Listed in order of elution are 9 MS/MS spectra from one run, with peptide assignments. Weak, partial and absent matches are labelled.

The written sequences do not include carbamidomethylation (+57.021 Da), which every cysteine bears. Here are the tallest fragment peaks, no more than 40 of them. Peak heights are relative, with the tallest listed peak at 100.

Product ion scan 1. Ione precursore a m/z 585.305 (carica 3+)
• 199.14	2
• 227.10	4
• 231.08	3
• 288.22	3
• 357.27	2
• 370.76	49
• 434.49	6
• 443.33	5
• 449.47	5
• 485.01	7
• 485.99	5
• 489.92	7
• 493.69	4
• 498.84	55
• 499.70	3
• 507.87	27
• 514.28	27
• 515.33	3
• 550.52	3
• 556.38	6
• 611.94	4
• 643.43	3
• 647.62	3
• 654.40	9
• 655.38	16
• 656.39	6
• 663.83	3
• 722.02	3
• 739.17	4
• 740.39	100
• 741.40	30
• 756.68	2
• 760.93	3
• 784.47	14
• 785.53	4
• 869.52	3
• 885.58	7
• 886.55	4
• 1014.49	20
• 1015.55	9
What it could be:
* DDTKAILEQISAHGQK (leaning)
Assignments: 231.08 is b2, 370.76 is y7 2+, 498.84 is b9-H2O 2+ or y9 2+, 507.87 is b9 2+, 514.28 is b5-NH3, 515.33 is b5-NH3 M+1, 643.43 is b12 2+, 740.39 is y7, 741.40 is y7 M+1, 1014.49 is b9, 1015.55 is b9 M+1

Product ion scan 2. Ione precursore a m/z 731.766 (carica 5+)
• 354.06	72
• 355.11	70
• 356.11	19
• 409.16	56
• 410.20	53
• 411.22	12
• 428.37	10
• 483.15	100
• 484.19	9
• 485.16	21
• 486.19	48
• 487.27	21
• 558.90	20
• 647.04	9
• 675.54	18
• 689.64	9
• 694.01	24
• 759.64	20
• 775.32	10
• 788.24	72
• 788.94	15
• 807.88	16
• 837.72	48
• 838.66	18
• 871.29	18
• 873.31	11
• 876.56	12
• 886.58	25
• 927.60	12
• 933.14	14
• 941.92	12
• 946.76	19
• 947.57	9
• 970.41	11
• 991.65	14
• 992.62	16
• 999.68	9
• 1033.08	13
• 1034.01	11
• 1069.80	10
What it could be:
* LGWAMTSADLNQDGHGDLVVGAPGYSRPGHIHIGR (fairly confident)
PTMs: none
Share of listed intensity explained: 11%
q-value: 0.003
Taxon: Homo sapiens
Residues whose order the peaks leave open: L1-M5, T6-D9, L10-L18, V20-G21, A22-R35
Assignments: 558.90 is b5, 837.72 is y16 2+, 933.14 is b9, 941.92 is b18 2+, 1069.80 is b21 2+

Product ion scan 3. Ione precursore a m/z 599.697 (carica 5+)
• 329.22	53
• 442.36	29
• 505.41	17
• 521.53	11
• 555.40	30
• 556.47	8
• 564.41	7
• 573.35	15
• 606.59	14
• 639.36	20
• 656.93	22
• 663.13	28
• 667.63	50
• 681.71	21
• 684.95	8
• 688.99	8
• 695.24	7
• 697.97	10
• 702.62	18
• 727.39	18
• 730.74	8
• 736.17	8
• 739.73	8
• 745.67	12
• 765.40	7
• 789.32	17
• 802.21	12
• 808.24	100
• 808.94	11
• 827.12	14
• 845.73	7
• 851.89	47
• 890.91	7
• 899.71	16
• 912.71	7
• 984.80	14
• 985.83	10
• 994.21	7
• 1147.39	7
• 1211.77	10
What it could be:
* GMADQDGLKPTIDKPSEDSPPLEMLGPR (fairly confident)
PTMs: none
Share of listed intensity explained: 55%
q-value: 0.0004
Taxon: Homo sapiens
Residues whose order the peaks leave open: G1-D13, P15-E17, D18-S19, P21-L22, G26-R28
Assignments: 329.22 is y3, 442.36 is y4, 505.41 is y9 2+, 555.40 is y5-H2O, 556.47 is y5-H2O M+1, 573.35 is y5, 606.59 is y11 2+, 695.24 is b20 3+, 702.62 is y6, 736.17 is b14 2+, 765.40 is b22 3+, 808.24 is b23 3+, 827.12 is y15 2+, 851.89 is b24 3+, 984.80 is b19-H2O 2+, 1147.39 is b22 2+, 1211.77 is y11 or b23 2+

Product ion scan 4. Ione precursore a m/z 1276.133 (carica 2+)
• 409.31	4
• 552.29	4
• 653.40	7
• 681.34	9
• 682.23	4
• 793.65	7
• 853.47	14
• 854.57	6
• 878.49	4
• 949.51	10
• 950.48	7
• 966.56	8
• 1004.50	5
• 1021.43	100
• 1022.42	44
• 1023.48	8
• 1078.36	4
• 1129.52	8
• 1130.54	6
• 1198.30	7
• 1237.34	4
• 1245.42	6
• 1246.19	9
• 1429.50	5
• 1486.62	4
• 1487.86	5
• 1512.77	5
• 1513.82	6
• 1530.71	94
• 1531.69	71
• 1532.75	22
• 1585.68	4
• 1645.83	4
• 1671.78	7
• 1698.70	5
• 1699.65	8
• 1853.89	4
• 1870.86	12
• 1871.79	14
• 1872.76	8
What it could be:
* FFTREPQDTYHYLPFSLPHR (confident)
PTMs: none
Share of listed intensity explained: 81%
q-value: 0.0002
Taxon: Homo sapiens
Residues whose order the peaks leave open: F1-R4, P6-Q7, T9-H11, P14-L17, P18-R20
Assignments: 409.31 is y3, 552.29 is b4, 653.40 is a5, 681.34 is b5, 682.23 is b5 M+1, 853.47 is y7, 854.57 is y7 M+1, 949.51 is y8-NH3, 950.48 is y8-NH3 M+1, 966.56 is y8, 1004.50 is b8-NH3, 1021.43 is b8, 1022.42 is b8 M+1, 1129.52 is y9, 1130.54 is y9 M+1, 1512.77 is y12-H2O, 1513.82 is y12-NH3, 1530.71 is y12, 1531.69 is y12 M+1, 1585.68 is b12, 1645.83 is y13, 1698.70 is b13, 1853.89 is y15-NH3, 1870.86 is y15, 1871.79 is y15 M+1

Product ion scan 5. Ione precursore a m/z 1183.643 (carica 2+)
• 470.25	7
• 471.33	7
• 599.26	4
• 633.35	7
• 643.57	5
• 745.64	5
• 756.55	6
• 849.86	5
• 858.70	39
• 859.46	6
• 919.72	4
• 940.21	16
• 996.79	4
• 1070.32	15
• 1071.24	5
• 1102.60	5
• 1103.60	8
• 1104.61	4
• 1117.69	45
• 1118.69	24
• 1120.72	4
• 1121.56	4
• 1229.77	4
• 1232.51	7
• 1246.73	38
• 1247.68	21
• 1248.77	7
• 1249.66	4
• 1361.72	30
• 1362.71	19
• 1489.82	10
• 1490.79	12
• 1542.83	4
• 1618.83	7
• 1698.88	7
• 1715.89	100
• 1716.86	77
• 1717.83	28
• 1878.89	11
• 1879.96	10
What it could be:
* QVFLYPEKDEPTYILNIKR (confident)
PTMs: none
Share of listed intensity explained: 89%
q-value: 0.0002
Taxon: Homo sapiens
Residues whose order the peaks leave open: Q1-V2, P11-T12, L15-R19
Assignments: 470.25 is b4-H2O, 471.33 is b4-NH3, 633.35 is b5-H2O, 643.57 is y5, 745.64 is y12 2+, 756.55 is y6, 858.70 is y14 2+, 919.72 is y7, 940.21 is y15 2+, 996.79 is y16 2+, 1070.32 is y17 2+, 1102.60 is b9-H2O, 1103.60 is b9-NH3, 1104.61 is b9-NH3 M+1, 1117.69 is y9, 1118.69 is y9 M+1, 1120.72 is b9, 1229.77 is y10-NH3, 1232.51 is b10-NH3, 1246.73 is y10, 1247.68 is y10 M+1, 1361.72 is y11, 1362.71 is y11 M+1, 1489.82 is y12, 1490.79 is y12 M+1, 1618.83 is y13, 1698.88 is y14-NH3, 1715.89 is y14, 1716.86 is y14 M+1, 1878.89 is y15, 1879.96 is y15 M+1

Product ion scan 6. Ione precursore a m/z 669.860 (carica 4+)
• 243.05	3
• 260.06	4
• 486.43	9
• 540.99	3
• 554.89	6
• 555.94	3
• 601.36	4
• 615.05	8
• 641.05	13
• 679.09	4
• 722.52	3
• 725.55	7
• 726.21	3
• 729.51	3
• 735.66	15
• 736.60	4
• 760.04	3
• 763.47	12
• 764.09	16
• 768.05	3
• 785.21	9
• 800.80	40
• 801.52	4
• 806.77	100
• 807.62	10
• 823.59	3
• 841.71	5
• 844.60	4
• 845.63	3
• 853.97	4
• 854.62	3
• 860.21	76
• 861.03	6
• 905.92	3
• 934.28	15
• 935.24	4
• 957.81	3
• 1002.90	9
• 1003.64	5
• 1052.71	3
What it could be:
* VCENAVHGQLVLQISAIDKDITPR (confident)
PTMs: only the fixed ones
Share of listed intensity explained: 76%
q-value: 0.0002
Taxon: Homo sapiens
Residues whose order the peaks leave open: V1-C2, E3-V6, I14-I17, I21-R24
Assignments: 260.06 is b2, 486.43 is y4, 554.89 is b10 2+, 601.36 is y5, 615.05 is y11 2+, 679.09 is y12 2+, 729.51 is y6, 735.66 is y13 2+, 763.47 is y21 3+ or b21-NH3 3+, 785.21 is y14 2+, 800.80 is y22-H2O 3+, 806.77 is y22 3+, 841.71 is y15 2+, 844.60 is y7, 845.63 is y7 M+1, 860.21 is y23 3+ or b16 2+, 905.92 is y16 2+, 934.28 is y17 2+, 1002.90 is y18 2+

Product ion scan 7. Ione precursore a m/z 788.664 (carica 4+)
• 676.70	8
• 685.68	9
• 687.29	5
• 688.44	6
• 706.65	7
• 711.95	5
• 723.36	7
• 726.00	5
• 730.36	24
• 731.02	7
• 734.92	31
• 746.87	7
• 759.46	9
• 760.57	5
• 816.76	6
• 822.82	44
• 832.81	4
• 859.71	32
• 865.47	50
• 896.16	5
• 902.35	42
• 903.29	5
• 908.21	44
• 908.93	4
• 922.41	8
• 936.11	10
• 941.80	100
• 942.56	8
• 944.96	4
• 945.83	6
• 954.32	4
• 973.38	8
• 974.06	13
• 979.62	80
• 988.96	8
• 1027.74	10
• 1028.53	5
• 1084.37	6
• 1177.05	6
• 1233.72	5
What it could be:
* SELTQQLNALFQDKLGEVNTYAGDLQKK (confident)
PTMs: none
Share of listed intensity explained: 58%
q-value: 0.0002
Taxon: Homo sapiens
Residues whose order the peaks leave open: S1-E2, L7-A9, F11-L15, G16-T20, G23-K28
Assignments: 685.68 is y18 3+, 687.29 is b6, 688.44 is y6, 711.95 is y13 2+, 759.46 is y7, 760.57 is y7 M+1, 822.82 is y22 3+, 865.47 is b15 2+ or y23 3+, 908.21 is y24 3+, 922.41 is y8, 941.80 is y25 3+, 979.62 is y26 3+, 1027.74 is y18 2+, 1084.37 is y19 2+

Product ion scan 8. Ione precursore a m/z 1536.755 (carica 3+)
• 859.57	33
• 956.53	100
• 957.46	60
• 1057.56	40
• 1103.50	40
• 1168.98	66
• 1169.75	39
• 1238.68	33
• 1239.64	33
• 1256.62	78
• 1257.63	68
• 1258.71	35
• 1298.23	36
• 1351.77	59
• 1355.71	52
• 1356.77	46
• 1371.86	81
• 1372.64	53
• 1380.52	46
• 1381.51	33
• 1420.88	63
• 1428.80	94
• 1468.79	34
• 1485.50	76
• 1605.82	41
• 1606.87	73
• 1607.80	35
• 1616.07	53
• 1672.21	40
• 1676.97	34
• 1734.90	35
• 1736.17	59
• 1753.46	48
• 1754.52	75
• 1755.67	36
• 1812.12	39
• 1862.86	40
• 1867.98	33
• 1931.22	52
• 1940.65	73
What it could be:
* ILEDMQEEDYLNFILFSGDVSTWKEHLVQATPENLQEAR (fairly confident)
PTMs: none
Share of listed intensity explained: 47%
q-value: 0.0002
Taxon: Homo sapiens
Residues whose order the peaks leave open: I1-D9, L11-L15, S17-D19, V20-W23, Q29-A30, E33-R39
Assignments: 859.57 is y7, 956.53 is y8, 957.46 is y8 M+1, 1057.56 is y9, 1103.50 is b9, 1168.98 is y20 2+, 1256.62 is y11, 1257.63 is y11 M+1, 1298.23 is y23 2+, 1355.71 is y12, 1356.77 is y12 M+1, 1371.86 is y24 2+, 1468.79 is y13, 1605.82 is y14, 1672.21 is y29 2+, 1676.97 is b28 2+, 1734.90 is y15, 1753.46 is y30 2+, 1862.86 is y16

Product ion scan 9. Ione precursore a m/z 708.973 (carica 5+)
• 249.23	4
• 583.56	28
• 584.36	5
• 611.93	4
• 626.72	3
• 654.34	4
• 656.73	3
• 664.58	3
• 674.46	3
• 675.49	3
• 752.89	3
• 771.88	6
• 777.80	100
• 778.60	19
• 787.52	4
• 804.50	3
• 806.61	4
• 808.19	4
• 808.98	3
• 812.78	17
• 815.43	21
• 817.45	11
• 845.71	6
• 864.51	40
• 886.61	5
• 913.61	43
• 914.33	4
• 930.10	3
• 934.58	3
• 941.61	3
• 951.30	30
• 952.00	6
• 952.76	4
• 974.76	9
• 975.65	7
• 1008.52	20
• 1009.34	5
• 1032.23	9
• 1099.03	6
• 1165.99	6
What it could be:
* YLGNATAIFFLPDEGKLQHLENELTHDIITK (fairly confident)
PTMs: none
Share of listed intensity explained: 67%
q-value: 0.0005
Taxon: Homo sapiens
Residues whose order the peaks leave open: Y1-N4, A7-I8, P12-K31
Assignments: 249.23 is a2, 583.56 is y10-H2O 2+, 674.46 is b7-NH3, 777.80 is y20 3+, 804.50 is b8, 815.43 is y21 3+, 864.51 is y22 3+, 913.61 is y23 3+, 934.58 is b9-NH3, 951.30 is b9 or y24 3+, 974.76 is y25 3+, 1008.52 is y26 3+, 1032.23 is y27 3+

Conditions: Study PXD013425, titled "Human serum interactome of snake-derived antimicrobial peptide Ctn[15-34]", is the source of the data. Sample: Homo sapiens. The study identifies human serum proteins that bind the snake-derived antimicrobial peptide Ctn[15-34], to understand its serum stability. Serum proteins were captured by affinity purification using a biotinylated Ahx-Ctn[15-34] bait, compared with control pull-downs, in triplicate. Proteolysis: trypsin. Instrument used: LTQ Orbitrap Velos. Fragmentation used: CID. The fragment scans are low resolution (about ±0.5 m/z).